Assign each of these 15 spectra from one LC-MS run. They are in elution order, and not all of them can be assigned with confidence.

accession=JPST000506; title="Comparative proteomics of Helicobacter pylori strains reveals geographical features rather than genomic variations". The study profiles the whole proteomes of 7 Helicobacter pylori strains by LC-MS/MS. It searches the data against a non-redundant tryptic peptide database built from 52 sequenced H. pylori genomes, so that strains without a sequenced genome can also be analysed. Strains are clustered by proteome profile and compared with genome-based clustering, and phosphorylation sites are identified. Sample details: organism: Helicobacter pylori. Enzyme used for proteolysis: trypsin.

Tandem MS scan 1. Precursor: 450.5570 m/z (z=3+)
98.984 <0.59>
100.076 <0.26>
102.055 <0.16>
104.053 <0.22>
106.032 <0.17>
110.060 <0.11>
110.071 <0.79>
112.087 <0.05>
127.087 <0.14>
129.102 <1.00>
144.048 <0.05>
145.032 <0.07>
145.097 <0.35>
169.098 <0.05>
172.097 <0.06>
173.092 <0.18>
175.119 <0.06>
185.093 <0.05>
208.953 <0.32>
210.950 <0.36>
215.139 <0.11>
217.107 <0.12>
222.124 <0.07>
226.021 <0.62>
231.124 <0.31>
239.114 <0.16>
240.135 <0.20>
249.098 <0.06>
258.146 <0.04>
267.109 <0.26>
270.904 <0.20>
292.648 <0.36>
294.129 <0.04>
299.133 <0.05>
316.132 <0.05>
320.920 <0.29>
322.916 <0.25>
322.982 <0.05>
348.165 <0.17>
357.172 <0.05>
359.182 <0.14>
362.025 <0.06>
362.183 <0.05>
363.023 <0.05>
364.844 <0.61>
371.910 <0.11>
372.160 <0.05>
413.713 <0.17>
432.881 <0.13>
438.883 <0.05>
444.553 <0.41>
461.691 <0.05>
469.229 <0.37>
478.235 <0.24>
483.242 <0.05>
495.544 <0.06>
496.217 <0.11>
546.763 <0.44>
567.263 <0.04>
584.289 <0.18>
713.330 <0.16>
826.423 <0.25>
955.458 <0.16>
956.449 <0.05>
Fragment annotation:
imm(H): 110.07
y8+++: 364.84
y8++: 546.76
p-H2O+++: 444.55
y7-H2O++: 469.23
y4++: 292.65
y6+: 826.42
y7++: 478.24
b2-H2O+: 240.14
y4+: 584.29
y5-H2O++: 348.17
y6++: 413.71
y7+: 955.46
y5+: 713.33
a1+: 102.06
y1+: 175.12
y3+: 483.24
imm(R-NH3): 112.09
y5++: 357.17
y4-NH3+: 567.26
b2+: 258.15
Possible peptides:
#1 EKHELETH(+57.02)NR (75%)
#2 another sequence or form (25%)
Precursor neutral mass: 1348.649 Da

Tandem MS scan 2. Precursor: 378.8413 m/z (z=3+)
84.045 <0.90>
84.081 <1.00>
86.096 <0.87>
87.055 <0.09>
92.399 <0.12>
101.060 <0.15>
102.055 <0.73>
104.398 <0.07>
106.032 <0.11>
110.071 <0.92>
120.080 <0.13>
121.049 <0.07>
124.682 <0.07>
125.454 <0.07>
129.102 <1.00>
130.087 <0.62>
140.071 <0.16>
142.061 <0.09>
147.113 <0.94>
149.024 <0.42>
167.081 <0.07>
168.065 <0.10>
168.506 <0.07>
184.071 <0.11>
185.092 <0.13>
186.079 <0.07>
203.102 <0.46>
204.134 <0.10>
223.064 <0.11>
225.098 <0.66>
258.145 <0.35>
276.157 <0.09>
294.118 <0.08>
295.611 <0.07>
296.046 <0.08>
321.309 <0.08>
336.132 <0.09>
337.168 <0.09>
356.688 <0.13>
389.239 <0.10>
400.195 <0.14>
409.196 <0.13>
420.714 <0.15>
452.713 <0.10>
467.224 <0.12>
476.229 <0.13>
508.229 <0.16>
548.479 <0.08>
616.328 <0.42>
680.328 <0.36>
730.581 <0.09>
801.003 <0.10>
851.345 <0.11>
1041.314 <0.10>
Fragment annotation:
y1-H2O+: 129.10
imm(K-NH3): 84.08
y1+: 147.11
imm(H): 110.07
imm(E-H2O): 84.05
imm(L/I): 86.10
imm(E): 102.06
y1-NH3+: 130.09
a2+: 203.10
y6-CH4SO+: 616.33
y6+: 680.33
y2-H2O+: 258.15
y9-H2O++: 508.23
y8-CH4SO++: 420.71
y7-H2O++: 400.20
y7++: 409.20
y3+: 389.24
y8++: 452.71
y2+: 276.16
Possible peptides:
#1 TESHSGM(+15.99)LEK (50%)
#2 TESHSGM(+15.99)IEK (50%)
I/L variants: identical fragment masses.
Precursor neutral mass: 1133.502 Da

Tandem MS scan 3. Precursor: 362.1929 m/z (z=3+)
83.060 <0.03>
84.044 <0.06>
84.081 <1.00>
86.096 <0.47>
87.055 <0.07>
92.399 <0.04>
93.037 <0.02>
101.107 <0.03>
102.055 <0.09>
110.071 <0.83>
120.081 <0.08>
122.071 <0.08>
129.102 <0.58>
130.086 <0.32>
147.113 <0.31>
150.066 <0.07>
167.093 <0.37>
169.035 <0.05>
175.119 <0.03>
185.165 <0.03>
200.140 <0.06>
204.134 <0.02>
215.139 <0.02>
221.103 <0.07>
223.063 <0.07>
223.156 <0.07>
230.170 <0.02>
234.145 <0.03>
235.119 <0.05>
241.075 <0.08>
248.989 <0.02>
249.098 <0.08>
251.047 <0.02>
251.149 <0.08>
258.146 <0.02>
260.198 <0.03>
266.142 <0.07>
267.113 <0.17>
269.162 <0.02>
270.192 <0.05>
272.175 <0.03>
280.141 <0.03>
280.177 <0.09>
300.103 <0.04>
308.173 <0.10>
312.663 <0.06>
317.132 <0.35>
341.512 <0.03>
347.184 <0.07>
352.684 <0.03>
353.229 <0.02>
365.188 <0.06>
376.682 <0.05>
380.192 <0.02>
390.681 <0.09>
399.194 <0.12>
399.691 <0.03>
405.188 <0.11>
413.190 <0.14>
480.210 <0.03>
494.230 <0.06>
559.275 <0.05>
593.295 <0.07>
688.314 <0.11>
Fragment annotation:
imm(K-NH3): 84.08
imm(H): 110.07
y1-H2O+: 129.10
imm(L/I): 86.10
y1-NH3+: 130.09
y1+: 147.11
b6++: 413.19
b5+: 688.31
imm(E): 102.06
b2+: 251.15
a2+: 223.16
imm(N): 87.06
b3-H2O+: 347.18
b3+: 365.19
imm(E-H2O): 84.04
b4+: 559.28
imm(K): 101.11
b4++: 280.14
y2+: 260.20
internal EHL: 380.19
Possible peptides:
#1 HLNH(+57.02)EHLK (60%)
#2 (+57.02)-HLNHEHLK (5%)
#3 another sequence or form (35%)
Same sequence; the site is what is uncertain.
Precursor neutral mass: 1083.557 Da

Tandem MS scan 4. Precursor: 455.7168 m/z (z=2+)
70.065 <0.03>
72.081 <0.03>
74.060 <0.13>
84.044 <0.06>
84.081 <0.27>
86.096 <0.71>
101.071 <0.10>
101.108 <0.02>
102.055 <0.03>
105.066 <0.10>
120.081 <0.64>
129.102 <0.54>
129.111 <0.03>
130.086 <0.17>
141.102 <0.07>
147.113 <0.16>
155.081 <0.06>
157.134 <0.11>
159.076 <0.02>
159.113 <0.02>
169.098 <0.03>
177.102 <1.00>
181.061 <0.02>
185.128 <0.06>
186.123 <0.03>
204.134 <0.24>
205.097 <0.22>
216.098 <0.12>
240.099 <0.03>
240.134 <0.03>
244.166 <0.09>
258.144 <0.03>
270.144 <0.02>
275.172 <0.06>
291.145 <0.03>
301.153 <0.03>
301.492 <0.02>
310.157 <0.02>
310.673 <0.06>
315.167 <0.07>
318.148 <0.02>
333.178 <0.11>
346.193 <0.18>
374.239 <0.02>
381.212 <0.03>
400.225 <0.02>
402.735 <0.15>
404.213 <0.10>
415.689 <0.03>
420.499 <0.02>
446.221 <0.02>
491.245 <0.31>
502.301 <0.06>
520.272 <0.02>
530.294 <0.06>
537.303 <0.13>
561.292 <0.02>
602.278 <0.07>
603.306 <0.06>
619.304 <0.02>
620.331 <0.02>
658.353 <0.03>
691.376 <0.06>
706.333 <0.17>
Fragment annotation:
a2+: 177.10
imm(F): 120.08
y1-H2O+: 129.10
y4+: 491.25
imm(K-NH3): 84.08
b2+: 205.10
y1-NH3+: 130.09
y6+: 706.33
y1+: 147.11
internal SQ: 216.10
y2+: 333.18
y3+: 404.21
imm(Q): 101.07
y5-NH3+: 602.28
y2-H2O+: 315.17
imm(Q-NH3): 84.04
y5-H2O++: 301.15
y5++: 310.16
y5+: 619.30
internal SA: 159.08
imm(K): 101.11
Possible peptides:
#1 GFSQSAE(+57.02)K (75%)
#2 another sequence or form (25%)
Precursor neutral mass: 909.419 Da

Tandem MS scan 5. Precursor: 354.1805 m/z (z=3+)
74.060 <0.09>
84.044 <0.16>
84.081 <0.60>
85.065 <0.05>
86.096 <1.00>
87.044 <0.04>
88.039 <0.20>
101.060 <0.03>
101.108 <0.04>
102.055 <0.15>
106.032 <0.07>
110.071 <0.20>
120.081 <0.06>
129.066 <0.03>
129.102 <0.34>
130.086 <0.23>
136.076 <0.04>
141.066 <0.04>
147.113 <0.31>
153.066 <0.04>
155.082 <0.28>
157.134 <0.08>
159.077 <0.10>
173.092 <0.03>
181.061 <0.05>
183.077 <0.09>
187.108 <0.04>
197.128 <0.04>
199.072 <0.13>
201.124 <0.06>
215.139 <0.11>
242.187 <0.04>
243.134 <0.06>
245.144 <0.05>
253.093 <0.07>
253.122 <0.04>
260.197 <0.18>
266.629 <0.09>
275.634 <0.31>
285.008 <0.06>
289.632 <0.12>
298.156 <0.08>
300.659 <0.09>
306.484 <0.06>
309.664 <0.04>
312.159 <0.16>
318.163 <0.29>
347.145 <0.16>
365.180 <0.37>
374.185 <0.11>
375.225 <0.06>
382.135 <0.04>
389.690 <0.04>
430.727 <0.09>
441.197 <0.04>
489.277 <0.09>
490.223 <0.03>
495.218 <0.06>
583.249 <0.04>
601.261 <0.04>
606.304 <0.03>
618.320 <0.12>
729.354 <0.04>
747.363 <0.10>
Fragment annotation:
imm(L/I): 86.10
imm(K-NH3): 84.08
y6-H2O++: 365.18
y1-H2O+: 129.10
y1+: 147.11
y1-NH3+: 130.09
imm(E-H2O): 84.04
a1+: 102.06
y5+: 618.32
y6++: 374.19
y6+: 747.36
y1++: 74.06
y5-H2O++: 300.66
y4+: 489.28
y7++: 430.73
b2-H2O+: 183.08
y4++: 245.14
y5++: 309.66
imm(K): 101.11
y6-H2O+: 729.35
a2+: 173.09
Possible peptides:
#1 EALEEARN(+0.98)K (98%)
Elemental formula: C43H73N13O18; Share of listed intensity explained: 52%; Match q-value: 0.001; From protein: DNA topoisomerase 1 (topA, P55991); Organism: Helicobacter pylori; Precursor neutral mass: 1059.520 Da; Order not fixed by the main ion series: E1-A2, A6-N8

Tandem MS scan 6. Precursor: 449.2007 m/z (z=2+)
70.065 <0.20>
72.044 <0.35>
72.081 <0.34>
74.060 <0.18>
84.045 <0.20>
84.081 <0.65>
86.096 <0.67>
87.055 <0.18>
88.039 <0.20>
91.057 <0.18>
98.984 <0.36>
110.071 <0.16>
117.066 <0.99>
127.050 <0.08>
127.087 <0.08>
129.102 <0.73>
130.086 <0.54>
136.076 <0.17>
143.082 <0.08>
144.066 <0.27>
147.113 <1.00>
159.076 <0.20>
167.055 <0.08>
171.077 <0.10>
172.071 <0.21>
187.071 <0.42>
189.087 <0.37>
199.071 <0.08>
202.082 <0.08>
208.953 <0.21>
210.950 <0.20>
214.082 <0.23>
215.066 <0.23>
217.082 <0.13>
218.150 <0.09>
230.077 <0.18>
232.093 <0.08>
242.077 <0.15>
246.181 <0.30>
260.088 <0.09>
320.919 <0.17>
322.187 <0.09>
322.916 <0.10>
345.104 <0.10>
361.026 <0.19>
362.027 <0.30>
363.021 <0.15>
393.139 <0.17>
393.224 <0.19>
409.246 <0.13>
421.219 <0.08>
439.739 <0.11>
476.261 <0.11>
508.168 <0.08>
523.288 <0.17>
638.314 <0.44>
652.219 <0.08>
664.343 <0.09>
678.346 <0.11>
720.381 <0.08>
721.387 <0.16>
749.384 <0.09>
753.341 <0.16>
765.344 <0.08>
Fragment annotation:
y1+: 147.11
a1+: 117.07
y1-H2O+: 129.10
imm(K-NH3): 84.08
y1-NH3+: 130.09
y5+: 638.31
imm(V): 72.08
y2+: 246.18
imm(D): 88.04
imm(N): 87.06
imm(Y): 136.08
y4+: 523.29
internal DNY: 393.14
y6+: 753.34
b2-H2O+: 242.08
y3+: 409.25
internal DDN: 345.10
b2+: 260.09
internal DDNY: 508.17
b5+: 652.22
a2+: 232.09
Possible peptides:
#1 (+57.02)-SDDNYVK (75%)
#2 another sequence or form (25%)
Precursor neutral mass: 896.387 Da

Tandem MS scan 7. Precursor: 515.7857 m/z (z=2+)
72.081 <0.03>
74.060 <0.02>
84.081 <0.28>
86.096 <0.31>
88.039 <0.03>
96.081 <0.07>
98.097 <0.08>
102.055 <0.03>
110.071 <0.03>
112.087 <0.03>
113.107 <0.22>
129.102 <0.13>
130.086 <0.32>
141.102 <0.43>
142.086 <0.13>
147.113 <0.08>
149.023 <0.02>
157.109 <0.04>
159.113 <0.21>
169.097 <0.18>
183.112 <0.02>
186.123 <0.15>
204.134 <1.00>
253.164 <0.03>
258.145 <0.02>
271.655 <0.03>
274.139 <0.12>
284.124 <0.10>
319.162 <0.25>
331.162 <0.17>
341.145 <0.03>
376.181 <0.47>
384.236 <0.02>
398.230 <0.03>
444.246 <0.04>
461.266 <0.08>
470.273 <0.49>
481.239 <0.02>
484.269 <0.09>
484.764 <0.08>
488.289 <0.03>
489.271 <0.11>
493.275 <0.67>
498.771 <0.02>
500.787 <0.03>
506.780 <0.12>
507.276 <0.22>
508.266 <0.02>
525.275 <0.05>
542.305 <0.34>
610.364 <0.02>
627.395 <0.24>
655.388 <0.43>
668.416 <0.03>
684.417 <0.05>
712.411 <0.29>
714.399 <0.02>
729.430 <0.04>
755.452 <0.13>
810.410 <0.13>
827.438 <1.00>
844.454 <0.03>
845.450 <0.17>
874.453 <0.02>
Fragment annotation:
y1+: 204.13
b8+: 827.44
y3+: 376.18
b6+: 655.39
b5+: 542.31
imm(L/I): 86.10
b7+: 712.41
y2+: 319.16
a6+: 627.40
p-NH3++: 507.28
y1-H2O+: 186.12
b8-NH3+: 810.41
p-H2O++: 506.78
y4+: 489.27
b5-NH3+: 525.28
a7+: 684.42
b5++: 271.66
imm(D): 88.04
b2-NH3+: 253.16
imm(R-NH3): 112.09
b3+: 384.24
Possible peptides:
#1 RLNSALGDK(+57.02) (75%)
#2 another sequence or form (25%)
Precursor neutral mass: 1029.557 Da

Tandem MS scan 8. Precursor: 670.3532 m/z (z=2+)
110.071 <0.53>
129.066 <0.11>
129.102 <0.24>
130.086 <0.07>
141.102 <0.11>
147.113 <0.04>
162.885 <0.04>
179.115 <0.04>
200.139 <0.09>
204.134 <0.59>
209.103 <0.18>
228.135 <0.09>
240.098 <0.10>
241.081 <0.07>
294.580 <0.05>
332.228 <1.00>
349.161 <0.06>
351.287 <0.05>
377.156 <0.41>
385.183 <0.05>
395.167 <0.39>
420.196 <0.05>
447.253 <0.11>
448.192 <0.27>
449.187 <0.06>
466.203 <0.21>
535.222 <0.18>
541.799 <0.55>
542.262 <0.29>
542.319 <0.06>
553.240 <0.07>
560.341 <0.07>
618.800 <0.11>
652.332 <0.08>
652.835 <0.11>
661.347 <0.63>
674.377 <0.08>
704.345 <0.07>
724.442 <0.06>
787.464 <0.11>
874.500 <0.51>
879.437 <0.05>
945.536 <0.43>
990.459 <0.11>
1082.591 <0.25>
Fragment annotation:
y2+: 332.23
p-H2O++: 661.35
y9++: 541.80
imm(H): 110.07
y7+: 874.50
y8+: 945.54
b3-H2O+: 377.16
b3+: 395.17
b4-H2O+: 448.19
y9+: 1082.59
y1-H2O+: 129.10
b4+: 466.20
internal HA: 209.10
b5-H2O+: 535.22
y6+: 787.46
y3+: 447.25
b9-H2O+: 990.46
b2-H2O+: 240.10
internal LN: 228.14
internal LN-CO: 200.14
y5+: 674.38
b2-NH3+: 241.08
y4+: 560.34
y1-NH3+: 130.09
b5+: 553.24
y1+: 147.11
Possible peptides:
#1 EQHASLNLDK(+57.02)K (75%)
#2 another sequence or form (25%)
Precursor neutral mass: 1338.692 Da

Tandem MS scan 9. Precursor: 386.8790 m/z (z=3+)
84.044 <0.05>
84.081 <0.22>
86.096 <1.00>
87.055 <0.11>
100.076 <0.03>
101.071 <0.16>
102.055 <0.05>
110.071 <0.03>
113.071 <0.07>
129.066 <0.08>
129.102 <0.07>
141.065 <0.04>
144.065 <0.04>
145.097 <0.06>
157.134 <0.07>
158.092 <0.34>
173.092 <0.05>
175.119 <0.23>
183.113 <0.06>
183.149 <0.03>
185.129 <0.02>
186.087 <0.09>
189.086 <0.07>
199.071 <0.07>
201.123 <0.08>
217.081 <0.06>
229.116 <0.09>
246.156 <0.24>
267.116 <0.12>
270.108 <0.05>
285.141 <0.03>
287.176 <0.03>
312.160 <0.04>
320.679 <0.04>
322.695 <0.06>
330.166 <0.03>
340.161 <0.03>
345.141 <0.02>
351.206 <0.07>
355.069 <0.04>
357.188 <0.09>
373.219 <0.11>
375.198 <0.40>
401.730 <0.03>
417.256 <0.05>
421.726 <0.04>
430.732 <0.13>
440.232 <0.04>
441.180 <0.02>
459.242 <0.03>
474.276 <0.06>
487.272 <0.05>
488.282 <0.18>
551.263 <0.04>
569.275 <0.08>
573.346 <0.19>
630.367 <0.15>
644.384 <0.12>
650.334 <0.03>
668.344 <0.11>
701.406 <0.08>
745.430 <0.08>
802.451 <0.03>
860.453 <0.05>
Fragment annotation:
imm(L/I): 86.10
a2+: 158.09
y1+: 175.12
imm(K-NH3): 84.08
y5+: 573.35
internal AG-CO: 101.07
y8++: 430.73
y6+: 644.38
a1+: 87.06
y7++: 373.22
internal LD: 229.12
b2+: 186.09
y7+: 745.43
internal AG: 129.07
internal LD-CO: 201.12
internal AL-CO: 157.13
internal DT-CO: 189.09
internal DT-H2O: 199.07
y6++: 322.70
internal DT: 217.08
internal TA-CO: 145.10
y9++: 487.27
y3+: 417.26
y8+: 860.45
internal TA: 173.09
y8-H2O++: 421.73
y5++: 287.18
internal LDT: 330.17
internal DTAG: 345.14
internal AL: 185.13
Possible peptides:
#1 (+57.02)-GALDTAGVNKR (75%)
#2 another sequence or form (25%)
Precursor neutral mass: 1157.615 Da

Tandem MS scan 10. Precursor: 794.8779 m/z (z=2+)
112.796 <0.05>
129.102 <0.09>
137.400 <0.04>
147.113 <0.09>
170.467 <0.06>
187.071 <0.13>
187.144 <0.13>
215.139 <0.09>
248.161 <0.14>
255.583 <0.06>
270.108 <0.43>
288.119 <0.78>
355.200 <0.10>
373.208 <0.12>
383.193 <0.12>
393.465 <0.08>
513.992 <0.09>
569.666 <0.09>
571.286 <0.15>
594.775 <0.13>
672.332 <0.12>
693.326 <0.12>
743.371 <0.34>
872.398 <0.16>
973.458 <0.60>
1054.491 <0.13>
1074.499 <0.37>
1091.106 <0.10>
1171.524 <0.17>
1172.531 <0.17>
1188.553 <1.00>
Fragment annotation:
y10+: 1188.55
b3+: 288.12
y8+: 973.46
b3-H2O+: 270.11
y9+: 1074.50
y6+: 743.37
y10-NH3+ M+1: 1172.53
y10-NH3+: 1171.52
y7+: 872.40
y4+: 571.29
y2+: 248.16
internal TI-CO: 187.14
y10++: 594.78
b2+: 187.07
y5+: 672.33
b4-H2O+: 383.19
y12-NH3++: 693.33
y1+: 147.11
y1-H2O+: 129.10
internal TI: 215.14
Possible peptides:
#1 ADTINTTEATH(+57.02)ETK (55%)
#2 ADTINTTEATHE(+57.02)TK (20%)
#3 another sequence or form (25%)
Same sequence; the site is what is uncertain.
Precursor neutral mass: 1587.741 Da

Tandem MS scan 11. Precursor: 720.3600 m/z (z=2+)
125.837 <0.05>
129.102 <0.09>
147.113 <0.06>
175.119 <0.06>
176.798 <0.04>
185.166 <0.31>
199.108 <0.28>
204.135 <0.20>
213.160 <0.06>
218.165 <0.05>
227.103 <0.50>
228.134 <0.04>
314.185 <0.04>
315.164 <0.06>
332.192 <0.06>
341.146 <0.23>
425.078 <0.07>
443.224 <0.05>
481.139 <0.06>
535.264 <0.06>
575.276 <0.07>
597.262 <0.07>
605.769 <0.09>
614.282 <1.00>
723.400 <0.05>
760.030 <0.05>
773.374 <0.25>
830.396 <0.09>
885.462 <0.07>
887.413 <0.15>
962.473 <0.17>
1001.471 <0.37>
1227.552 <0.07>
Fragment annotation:
y11++: 614.28
internal PE: 227.10
y9+: 1001.47
a2+: 185.17
internal PT: 199.11
y6+: 773.37
internal PEN: 341.15
y1+: 204.14
b10-NH3+: 962.47
y8+: 887.41
y11-NH3++: 605.77
y7+: 830.40
y4+: 575.28
y11+: 1227.55
b2+: 213.16
y2+: 332.19
y2-NH3+: 315.16
y3-H2O+: 443.22
Possible peptides:
#1 LVPENGGPTNEQK(+57.02) (55%)
#2 another sequence or form (45%)
Precursor neutral mass: 1438.705 Da

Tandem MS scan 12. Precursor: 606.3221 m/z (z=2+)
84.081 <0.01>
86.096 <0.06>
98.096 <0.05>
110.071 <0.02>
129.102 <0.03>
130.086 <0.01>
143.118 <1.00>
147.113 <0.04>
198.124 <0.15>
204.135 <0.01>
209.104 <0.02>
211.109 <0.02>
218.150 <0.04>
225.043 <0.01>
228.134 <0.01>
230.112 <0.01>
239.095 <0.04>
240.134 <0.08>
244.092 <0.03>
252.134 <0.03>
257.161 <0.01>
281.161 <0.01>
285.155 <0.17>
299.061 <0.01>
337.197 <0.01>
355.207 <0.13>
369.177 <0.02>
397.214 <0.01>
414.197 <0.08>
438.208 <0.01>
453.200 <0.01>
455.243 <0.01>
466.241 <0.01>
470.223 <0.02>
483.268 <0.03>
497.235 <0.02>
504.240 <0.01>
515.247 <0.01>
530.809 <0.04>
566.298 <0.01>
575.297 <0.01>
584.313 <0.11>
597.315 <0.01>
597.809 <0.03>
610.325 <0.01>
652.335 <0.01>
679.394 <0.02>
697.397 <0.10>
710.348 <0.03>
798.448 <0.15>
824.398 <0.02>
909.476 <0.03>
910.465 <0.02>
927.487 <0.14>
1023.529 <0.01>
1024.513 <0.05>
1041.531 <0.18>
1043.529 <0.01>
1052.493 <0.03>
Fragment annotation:
a1+: 143.12
y9+: 1041.53
b2+: 285.16
y7+: 798.45
y8+: 927.49
y3+: 355.21
y5+: 584.31
y6+: 697.40
b3+: 414.20
imm(L/I): 86.10
y9-NH3+: 1024.51
y2+: 218.15
y1+: 147.11
internal NE: 244.09
y8-H2O+: 909.48
y1-H2O+: 129.10
p-NH3++: 597.81
y4+: 483.27
imm(H): 110.07
y8-NH3+: 910.47
y6-H2O+: 679.39
internal HA: 209.10
b4-H2O+: 497.24
y4-NH3+: 466.24
y1-NH3+: 130.09
b4+: 515.25
a2+: 257.16
y8-H2O++: 455.24
y3-H2O+: 337.20
internal TQ: 230.11
b5-H2O+: 610.33
internal TQHA: 438.21
y9-H2O+: 1023.53
imm(K-NH3): 84.08
y5-H2O+: 566.30
p-H2O++: 597.32
Possible peptides:
#1 (+57.02)-LNETLTQHAK (80%)
#2 another sequence or form (20%)
Precursor neutral mass: 1210.630 Da

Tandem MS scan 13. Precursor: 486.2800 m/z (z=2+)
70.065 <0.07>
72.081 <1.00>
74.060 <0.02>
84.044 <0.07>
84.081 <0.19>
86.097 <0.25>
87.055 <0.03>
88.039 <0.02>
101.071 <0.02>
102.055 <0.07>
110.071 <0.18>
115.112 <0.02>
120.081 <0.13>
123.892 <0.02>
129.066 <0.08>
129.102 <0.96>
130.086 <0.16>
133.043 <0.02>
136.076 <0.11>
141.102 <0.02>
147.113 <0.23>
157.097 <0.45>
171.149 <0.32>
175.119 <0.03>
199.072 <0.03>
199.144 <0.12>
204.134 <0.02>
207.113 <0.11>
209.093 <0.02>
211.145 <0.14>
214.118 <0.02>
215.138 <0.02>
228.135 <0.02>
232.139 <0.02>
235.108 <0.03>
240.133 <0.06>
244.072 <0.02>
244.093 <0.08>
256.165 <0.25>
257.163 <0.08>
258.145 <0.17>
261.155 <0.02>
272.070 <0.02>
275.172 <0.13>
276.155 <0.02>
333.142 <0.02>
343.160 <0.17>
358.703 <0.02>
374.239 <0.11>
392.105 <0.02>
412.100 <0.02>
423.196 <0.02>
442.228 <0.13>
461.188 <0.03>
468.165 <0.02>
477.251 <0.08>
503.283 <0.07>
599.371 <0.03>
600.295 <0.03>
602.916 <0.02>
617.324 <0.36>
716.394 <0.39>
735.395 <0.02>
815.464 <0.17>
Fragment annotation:
imm(V): 72.08
a2+: 129.10
b2+: 157.10
y6+: 716.39
y5+: 617.32
internal VV-CO: 171.15
b3+: 256.17
y1+: 147.11
imm(K-NH3): 84.08
internal VNE: 343.16
y7+: 815.46
y2-NH3+: 258.15
y1-NH3+: 130.09
internal VVNE: 442.23
y2+: 275.17
internal VV: 199.14
y3+: 374.24
internal NE: 244.09
y2-H2O+: 257.16
imm(E): 102.06
y4+: 503.28
imm(E-H2O): 84.04
imm(N): 87.06
y5-NH3+: 600.30
internal VQ: 228.14
internal VN: 214.12
imm(Q): 101.07
y6++: 358.70
Possible peptides:
#1 GVVVNEVQK (99%)
Elemental formula: C42H74N12O14; Share of listed intensity explained: 77%; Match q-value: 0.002; From protein: Chaperonin GroEL (groEL, Q9ZN50); Organism: Helicobacter pylori; Precursor neutral mass: 970.545 Da; Order not fixed by the main ion series: G1-V2

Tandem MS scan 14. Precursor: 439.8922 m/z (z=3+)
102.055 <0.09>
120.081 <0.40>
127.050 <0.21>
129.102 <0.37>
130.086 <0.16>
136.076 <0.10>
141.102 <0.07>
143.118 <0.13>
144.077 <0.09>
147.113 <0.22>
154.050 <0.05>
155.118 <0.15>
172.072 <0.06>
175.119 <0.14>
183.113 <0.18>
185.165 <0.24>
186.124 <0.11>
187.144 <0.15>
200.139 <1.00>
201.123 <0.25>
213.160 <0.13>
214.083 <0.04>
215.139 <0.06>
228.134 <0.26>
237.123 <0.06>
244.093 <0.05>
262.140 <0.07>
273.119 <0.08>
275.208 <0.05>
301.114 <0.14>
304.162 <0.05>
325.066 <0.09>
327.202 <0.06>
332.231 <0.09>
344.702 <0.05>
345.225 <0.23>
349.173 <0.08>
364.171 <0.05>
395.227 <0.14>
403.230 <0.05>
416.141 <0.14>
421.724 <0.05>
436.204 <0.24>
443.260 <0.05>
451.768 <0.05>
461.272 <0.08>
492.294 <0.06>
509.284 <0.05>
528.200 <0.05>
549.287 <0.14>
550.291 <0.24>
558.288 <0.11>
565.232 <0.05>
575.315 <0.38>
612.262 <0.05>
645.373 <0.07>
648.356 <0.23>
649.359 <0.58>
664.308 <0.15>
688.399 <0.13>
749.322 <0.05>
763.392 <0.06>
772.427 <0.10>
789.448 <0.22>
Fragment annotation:
y5+: 575.32
y1-H2O+: 129.10
y7+: 789.45
y1+: 147.11
y1-NH3+: 130.09
y7++: 395.23
b3+: 416.14
b2+: 301.11
y6+: 688.40
y5-NH3+: 558.29
y7-NH3+: 772.43
a1+: 144.08
y3+: 332.23
imm(E): 102.06
y4+: 461.27
a2+: 273.12
b1+: 172.07
b5-H2O+: 612.26
y6++: 344.70
y8++: 451.77
y9++: 509.28
y4-H2O+: 443.26
y2+: 275.21
Possible peptides:
#1 (+57.02)-NEDITINEGKK (85%)
#2 another sequence or form (15%)
Elemental formula: C54H92N16O22; Share of listed intensity explained: 31%; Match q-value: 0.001; From protein: Urease subunit alpha (ureA, P14916); Organism: Helicobacter pylori; Precursor neutral mass: 1316.655 Da; Order not fixed by the main ion series: none

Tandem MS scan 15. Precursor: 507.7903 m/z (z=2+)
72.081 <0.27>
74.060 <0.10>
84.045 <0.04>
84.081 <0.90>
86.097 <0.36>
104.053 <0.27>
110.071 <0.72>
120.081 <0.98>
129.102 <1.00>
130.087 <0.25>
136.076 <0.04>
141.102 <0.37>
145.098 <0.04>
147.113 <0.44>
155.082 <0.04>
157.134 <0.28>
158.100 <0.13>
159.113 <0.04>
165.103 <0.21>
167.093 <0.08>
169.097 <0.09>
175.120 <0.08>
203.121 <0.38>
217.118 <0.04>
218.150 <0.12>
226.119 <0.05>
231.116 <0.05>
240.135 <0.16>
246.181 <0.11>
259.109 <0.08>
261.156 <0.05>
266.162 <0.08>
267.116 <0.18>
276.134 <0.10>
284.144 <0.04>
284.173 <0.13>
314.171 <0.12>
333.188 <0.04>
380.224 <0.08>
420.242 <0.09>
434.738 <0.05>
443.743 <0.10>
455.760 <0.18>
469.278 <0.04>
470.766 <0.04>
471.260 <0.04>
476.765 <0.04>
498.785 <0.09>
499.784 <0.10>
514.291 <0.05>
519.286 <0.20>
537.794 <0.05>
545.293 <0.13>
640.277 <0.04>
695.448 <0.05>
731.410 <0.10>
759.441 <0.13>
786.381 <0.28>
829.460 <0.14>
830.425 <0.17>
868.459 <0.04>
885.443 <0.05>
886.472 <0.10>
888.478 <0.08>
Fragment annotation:
y1-H2O+: 129.10
imm(F): 120.08
imm(K-NH3): 84.08
imm(H): 110.07
y1+: 147.11
imm(L/I): 86.10
imm(V): 72.08
y1-NH3+: 130.09
y6+: 829.46
y2+: 284.17
b6+: 731.41
y7+: 886.47
y7++: 443.74
b2-NH3+: 169.10
p-H2O++: 498.79
y2-H2O+: 266.16
b7++: 434.74
b7+: 868.46
b4+: 471.26
Possible peptides:
#1 KGVE(+57.02)LFHK (35%)
#2 K(+57.02)GVELFHK (10%)
#3 (+57.02)-KGVELFHK (5%)
#4 another sequence or form (50%)
Same sequence; the site is what is uncertain.
Precursor neutral mass: 1013.566 Da